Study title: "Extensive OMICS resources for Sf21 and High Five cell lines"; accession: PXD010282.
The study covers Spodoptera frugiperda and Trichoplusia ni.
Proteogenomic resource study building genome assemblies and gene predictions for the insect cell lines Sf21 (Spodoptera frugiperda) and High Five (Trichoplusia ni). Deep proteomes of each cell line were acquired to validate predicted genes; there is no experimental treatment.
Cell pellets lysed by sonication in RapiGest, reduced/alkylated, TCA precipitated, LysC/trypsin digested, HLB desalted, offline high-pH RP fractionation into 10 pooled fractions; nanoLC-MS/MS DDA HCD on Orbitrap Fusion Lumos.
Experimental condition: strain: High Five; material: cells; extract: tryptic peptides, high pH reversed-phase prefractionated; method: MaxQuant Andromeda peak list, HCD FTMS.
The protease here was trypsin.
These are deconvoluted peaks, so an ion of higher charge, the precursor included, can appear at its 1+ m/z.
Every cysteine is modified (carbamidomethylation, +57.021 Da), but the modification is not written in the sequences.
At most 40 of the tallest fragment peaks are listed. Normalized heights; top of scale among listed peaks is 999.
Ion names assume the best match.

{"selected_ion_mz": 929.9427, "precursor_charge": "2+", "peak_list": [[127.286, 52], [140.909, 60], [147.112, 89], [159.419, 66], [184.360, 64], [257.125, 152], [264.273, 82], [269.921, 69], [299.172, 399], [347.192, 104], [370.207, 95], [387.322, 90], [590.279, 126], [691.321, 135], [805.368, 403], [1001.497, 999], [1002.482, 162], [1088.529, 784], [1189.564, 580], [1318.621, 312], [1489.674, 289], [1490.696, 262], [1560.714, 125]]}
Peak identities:
147.112  y_1
257.125  internal-GQA
299.172  b_3
347.192  y_3
370.207  b_4
590.279  y_5
691.321  y_6
805.368  y_7
1001.497  y_9
1088.529  y_10
1189.564  y_11
1318.621  y_12
1489.674  y_14
1560.714  y_15
Assignment: IGQAGNETSPVNTENAEK
Confidence in the match: secure, 99%
PTMs: none; Chemical formula: C75H123N23O32; Theoretical neutral mass: 1857.8704 Da; Mass error: +0.2 ppm; Intensity explained: 84%; Bond coverage: 11 of 17; Protein match: Large ribosomal subunit protein bL17m (LOC113495686, A0A7E5VPZ4); Organism: Trichoplusia ni; Residues whose order the peaks leave open: I1-Q3, G5-N6, P10-V11, E14-N15, A16-E17